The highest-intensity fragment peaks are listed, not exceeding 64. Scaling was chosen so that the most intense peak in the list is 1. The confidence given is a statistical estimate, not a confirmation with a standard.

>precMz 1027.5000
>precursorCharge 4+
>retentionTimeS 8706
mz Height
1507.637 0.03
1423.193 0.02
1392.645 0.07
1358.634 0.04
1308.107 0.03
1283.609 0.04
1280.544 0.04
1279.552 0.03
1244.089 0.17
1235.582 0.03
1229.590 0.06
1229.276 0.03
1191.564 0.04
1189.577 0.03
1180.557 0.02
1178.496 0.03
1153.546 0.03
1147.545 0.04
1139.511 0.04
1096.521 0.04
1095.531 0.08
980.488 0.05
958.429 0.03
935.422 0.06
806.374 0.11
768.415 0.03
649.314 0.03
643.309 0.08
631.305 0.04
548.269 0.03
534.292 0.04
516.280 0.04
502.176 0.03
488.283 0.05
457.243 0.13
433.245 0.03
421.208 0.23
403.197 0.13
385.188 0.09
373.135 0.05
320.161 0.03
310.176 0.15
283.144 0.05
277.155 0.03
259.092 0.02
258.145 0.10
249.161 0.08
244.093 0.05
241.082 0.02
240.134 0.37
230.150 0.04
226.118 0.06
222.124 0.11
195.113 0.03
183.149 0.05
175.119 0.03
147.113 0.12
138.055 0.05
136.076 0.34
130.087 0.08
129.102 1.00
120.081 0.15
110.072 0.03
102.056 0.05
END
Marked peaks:
y1 +K	147.113
y2 +Y	310.176
y3 +F	457.243
y5 +GE	643.309
y6 +Y	806.374
y7 +E	935.422
y9 +NE	1178.496
y10 +T	1279.552
y11 +I	1392.645
y12 +D	1507.637
y20(2+)	1244.089
y21(2+) +K	1308.107
y22(2+) +T	1358.634
y29(3+)	1191.564
y30(3+) +I	1229.276
y31(3+) +Y	1283.609
b2 +EK	258.145
b3 +Y	421.208
b4 +I	534.292
b5 +D	649.314
y1-18	129.102
y1-17	130.087
y20-17(2+)	1235.582
b2-18	240.134
b3-18	403.197
b4-18	516.280
b5-18	631.305
a1	102.056
a2	230.150
int. EE-18	241.082
int. DQ	244.093
int. YI-28	249.161
int. EE	259.092
int. YI	277.155
int. DQE	373.135
int. DQEE	502.176
int. PIWTRN	768.415
imm(F)	120.081
imm(Y)	136.076
Candidate: EKYIDQEELNKTKPIWTRNPDDITNEEYGEFYK at M+1
Estimated confidence: 0.85
Elemental formula: C184H273N45O62; Calculated mass: 4104.9593 Da; Explained intensity: 79%; Bond coverage: 17 of 32; Protein: Heat shock protein HSP 90-alpha (HSP90AA1, P07900); Organism: Homo sapiens; Order taken from the database: E1-K2, Q6-K11, P14-D21, N25-E26, G29-E30

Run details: In terms of species, the sample is from Homo sapiens. Experimental condition: material: peripheral blood mononuclear cells; treatment: inflammatory stimulation; extract: cytoplasmic protein fraction; method: Q Exactive, shotgun LC-MS/MS. Digestion was done with trypsin. The method of fragmentation was HCD.